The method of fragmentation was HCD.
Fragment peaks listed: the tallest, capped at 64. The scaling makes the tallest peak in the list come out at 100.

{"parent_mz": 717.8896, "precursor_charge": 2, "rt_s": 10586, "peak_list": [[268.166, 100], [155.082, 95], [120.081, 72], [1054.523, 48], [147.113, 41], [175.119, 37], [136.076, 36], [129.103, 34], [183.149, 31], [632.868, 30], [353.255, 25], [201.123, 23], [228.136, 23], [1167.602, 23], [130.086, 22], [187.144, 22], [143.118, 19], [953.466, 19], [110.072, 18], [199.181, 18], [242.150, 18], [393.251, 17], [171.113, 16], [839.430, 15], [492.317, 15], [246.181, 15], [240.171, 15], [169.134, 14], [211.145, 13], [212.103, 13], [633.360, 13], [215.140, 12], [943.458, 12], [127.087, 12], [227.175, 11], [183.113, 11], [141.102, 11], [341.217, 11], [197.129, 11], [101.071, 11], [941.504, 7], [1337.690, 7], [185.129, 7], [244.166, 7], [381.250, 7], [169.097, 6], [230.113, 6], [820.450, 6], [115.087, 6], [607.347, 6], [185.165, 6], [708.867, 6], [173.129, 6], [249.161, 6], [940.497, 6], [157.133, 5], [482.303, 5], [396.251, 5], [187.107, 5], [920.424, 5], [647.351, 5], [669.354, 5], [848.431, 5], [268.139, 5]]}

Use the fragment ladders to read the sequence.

Neutral precursor mass: 1433.765 Da, from m/z 717.8896 at charge 2+.

y ions, from the C-terminus, starting at water plus a proton (19.018):
y1 147.113: +128.095 = K
y2 246.181: +99.068 = V
y3 393.251: +147.070 = F
y4 492.317: +99.066 = V
y5 607.347: +115.030 = D
y7 839.430: +232.083 = a gap that could be M + T
y8 953.466: +114.036 = N
y9 1054.523: +101.057 = T
y10 1167.602: +113.079 = L/I
Remainder from the last y ion to MH+: 267.17 = a gap of unknown composition

Series: b; read from: N-terminus; start: a proton (1.007):
b2 155.082: +154.075 = a gap that could be G + P
b3 268.166: +113.084 = L/I
b4 381.250: +113.084 = L/I
b5 482.303: +101.053 = T
b ion 943.458: +461.155 = a gap of unknown composition

Result: <gap 154.075>LLTN<gap 232.083>DVFVK, incomplete where a mass is shown. L is written for L/I.

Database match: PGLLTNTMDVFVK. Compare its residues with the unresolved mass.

154.075: PG, 154.074 by calculation
232.083: TM, 232.088 by calculation
The whole peptide comes to 1433.759 Da, against 1433.765 measured.

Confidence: 99%
Ion assignments: [(120.081, "immonium F"), (127.087, "a2"), (129.103, "y1-H2O"), (130.086, "y1-NH3"), (143.118, "int. GL-CO"), (147.113, "y1"), (155.082, "b2"), (171.113, "int. GL"), (187.144, "int. LT-CO"), (197.129, "int. LT-H2O"), (199.181, "int. LL-CO"), (215.140, "int. LT"), (227.175, "int. LL"), (240.171, "a3"), (246.181, "y2"), (268.166, "b3"), (353.255, "a4"), (381.250, "b4"), (393.251, "y3"), (482.303, "b5"), (492.317, "y4"), (607.347, "y5"), (669.354, "y12++"), (839.430, "y7"), (943.458, "b9"), (953.466, "y8"), (1054.523, "y9"), (1167.602, "y10")]